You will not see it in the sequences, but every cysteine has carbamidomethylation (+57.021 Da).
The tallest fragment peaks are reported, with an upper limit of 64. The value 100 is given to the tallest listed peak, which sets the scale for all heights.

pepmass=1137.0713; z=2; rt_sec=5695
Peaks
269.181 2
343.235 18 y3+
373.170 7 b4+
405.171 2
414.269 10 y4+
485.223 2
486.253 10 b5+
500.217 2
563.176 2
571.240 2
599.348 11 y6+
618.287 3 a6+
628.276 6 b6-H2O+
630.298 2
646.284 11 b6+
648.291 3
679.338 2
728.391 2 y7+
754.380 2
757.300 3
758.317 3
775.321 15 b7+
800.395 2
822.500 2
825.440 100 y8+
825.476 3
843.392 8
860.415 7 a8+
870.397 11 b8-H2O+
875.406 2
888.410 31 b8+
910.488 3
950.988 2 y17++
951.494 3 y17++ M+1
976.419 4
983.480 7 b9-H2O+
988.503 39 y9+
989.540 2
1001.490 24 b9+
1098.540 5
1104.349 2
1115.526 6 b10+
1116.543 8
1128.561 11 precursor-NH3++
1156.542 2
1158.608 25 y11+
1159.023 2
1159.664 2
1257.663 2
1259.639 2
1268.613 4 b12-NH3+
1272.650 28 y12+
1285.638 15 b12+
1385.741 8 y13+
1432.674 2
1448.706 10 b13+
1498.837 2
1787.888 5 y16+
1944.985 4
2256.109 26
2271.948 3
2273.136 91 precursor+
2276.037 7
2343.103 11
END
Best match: DGTVLCELINGLYPEGQAPVK (high)
Modified residues: only the fixed ones | Elemental formula: C100H161N25O33S | Explained intensity: 79% | Bond coverage: 13 of 20 | Residues whose order the peaks leave open: D1-V4, G11-L12, G16-Q17, P19-K21

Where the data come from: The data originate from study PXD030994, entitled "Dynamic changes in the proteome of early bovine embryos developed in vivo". The sample is from Bos taurus. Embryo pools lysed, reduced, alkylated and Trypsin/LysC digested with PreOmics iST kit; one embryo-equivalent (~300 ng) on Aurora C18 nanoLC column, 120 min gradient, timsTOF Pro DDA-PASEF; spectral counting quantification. Experimental condition: strain: Holstein (donor dams); material: pooled embryos; setting: developed in vivo; time: blastocyst. Enzyme: trypsin. Spectrometer: timsTOF Pro.